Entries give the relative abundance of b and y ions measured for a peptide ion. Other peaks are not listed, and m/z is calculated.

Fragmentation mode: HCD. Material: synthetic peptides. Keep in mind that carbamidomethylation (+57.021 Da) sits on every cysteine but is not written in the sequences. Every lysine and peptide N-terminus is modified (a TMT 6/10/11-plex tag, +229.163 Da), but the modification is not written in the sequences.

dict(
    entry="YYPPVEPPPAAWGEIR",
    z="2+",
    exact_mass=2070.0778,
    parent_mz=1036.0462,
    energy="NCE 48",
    m_z=[175.119, 288.203, 393.234, 417.246, 474.267, 498.767, 556.297, 653.350, 660.346, 731.383, 802.421, 849.471, 899.473, 978.513, 996.526, 1075.566, 1093.579, 1418.743],
    y=[200, 210, 1000, 10, 40, 20, 240, 30, 50, 40, 30, 20, 90, 20, 80, 20, 200, 10],
    ion=["y1", "y2", "b1", "y3", "y4", "y9^2", "b2", "b3", "y5", "y6", "y7", "b5", "y8", "b6", "y9", "b7", "y10", "y13"]
)

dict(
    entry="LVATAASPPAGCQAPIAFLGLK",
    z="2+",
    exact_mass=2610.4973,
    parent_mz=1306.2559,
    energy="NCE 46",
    m_z=[343.254, 376.276, 442.323, 489.360, 513.360, 546.381, 614.407, 659.465, 685.445, 756.482, 806.534, 843.514, 877.571, 1087.708],
    y=[1000, 280, 650, 70, 470, 180, 390, 80, 270, 150, 40, 90, 30, 20],
    ion=["b1", "y1", "b2", "y2", "b3", "y3", "b4", "y4", "b5", "b6", "y5", "b7", "y6", "y8"]
)

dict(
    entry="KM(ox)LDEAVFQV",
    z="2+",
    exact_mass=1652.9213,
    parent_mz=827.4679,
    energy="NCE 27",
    m_z=[246.145, 393.213, 492.282, 546.312, 581.831, 587.428, 631.365, 692.361, 704.899, 768.928, 962.575, 1091.617, 1162.654, 1261.723, 1408.791],
    y=[120, 120, 10, 60, 230, 10, 700, 10, 640, 1000, 30, 20, 50, 150, 80],
    ion=["y2", "y3", "y4", "b5^2", "b6^2", "b1", "b7^2", "y6", "b8^2", "b9^2", "b4", "b5", "b6", "b7", "b8"]
)

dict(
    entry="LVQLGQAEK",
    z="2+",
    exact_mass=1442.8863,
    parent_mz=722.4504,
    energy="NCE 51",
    m_z=[343.254, 376.276, 442.323, 505.318, 570.381, 576.355, 683.465, 740.487, 761.435],
    y=[1000, 160, 390, 50, 230, 50, 30, 30, 20],
    ion=["b1", "y1", "b2", "y2", "b3", "y3", "b4", "b5", "y5"]
)

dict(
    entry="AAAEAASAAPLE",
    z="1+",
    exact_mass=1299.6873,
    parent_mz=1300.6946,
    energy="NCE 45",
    m_z=[148.060, 261.145, 301.207, 358.197, 372.244, 443.282, 572.324, 643.361, 714.398, 801.430],
    y=[20, 50, 830, 20, 950, 660, 1000, 530, 230, 80],
    ion=["y1", "y2", "b1", "y3", "b2", "b3", "b4", "b5", "b6", "b7"]
)